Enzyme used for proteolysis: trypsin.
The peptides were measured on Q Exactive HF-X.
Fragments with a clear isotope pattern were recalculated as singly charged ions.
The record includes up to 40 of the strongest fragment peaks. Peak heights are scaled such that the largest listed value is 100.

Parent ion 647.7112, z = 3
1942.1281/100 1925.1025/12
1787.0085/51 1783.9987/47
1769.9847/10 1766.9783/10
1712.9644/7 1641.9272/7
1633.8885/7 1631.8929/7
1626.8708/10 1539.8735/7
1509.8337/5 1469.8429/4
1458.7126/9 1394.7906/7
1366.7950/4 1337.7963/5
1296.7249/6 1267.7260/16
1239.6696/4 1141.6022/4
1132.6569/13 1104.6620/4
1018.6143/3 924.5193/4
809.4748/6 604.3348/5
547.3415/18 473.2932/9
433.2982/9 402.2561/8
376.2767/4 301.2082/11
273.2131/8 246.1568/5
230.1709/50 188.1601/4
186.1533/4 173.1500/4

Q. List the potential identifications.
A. (tmt)-ATAMGK(tmt)NYVNGK(tmt)
Match probability: 0.99
Not ruled out: none

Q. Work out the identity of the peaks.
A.
230.17 tag ion
547.34 y3
1132.66 b7
301.21 b1
473.29 b3
433.30 y2
402.26 b2
273.21 a1
1539.87 y10
1394.79 b9
809.47 y5
604.33 b4
1337.80 y8
376.28 y1
1366.80 a9
1104.66 a7
1018.61 b6

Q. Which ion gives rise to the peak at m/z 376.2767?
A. m/z 376.2767 represents y1, namely the last residue (K), charge 1+.

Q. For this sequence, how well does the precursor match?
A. Since the calculated m/z is 647.7113, the error works out to -0.2 ppm.

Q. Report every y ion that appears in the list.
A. y1, y2, y3, y5, y8 and y10.